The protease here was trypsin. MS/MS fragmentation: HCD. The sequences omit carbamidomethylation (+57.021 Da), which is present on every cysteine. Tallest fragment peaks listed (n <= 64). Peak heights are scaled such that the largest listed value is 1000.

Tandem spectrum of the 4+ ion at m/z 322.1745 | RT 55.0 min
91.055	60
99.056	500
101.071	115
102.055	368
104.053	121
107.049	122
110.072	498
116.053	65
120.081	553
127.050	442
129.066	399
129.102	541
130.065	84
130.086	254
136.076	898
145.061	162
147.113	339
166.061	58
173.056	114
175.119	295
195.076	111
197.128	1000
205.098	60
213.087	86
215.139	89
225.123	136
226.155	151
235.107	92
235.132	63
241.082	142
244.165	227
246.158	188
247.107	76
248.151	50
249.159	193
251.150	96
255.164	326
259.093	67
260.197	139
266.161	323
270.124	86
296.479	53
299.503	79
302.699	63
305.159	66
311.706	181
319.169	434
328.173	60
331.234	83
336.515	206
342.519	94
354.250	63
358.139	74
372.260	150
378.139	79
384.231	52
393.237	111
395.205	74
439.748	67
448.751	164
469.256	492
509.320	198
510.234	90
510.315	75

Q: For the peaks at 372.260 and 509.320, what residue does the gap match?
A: It works out to 137.060, which fits histidine (H) (residue mass 137.059).

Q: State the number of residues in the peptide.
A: 10 residues.

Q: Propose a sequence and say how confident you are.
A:
1. EIEEYIHKPK (prob. 99%)

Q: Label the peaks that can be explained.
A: 147.113 is y1, 244.165 is y2, 372.260 is y3, 509.320 is y4, 255.164 is y4 2+, 311.706 is y5 2+, 393.237 is y6 2+, 129.102 is y1-H2O, 130.086 is y1-NH3, 226.155 is y2-H2O, 354.250 is y3-H2O, 448.751 is y7-H2O 2+, 225.123 is b2-H2O, 102.055 is a1, 215.139 is a2, 110.072 is imm H, 136.076 is imm Y

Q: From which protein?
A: Exosome RNA helicase MTR4 (MTREX, P42285), residues 639 to 648.

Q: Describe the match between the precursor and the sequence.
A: Expected m/z 322.1751; deviation -1.9 ppm.

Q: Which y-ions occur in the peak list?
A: y1, y2, y3, y4, y5 and y6.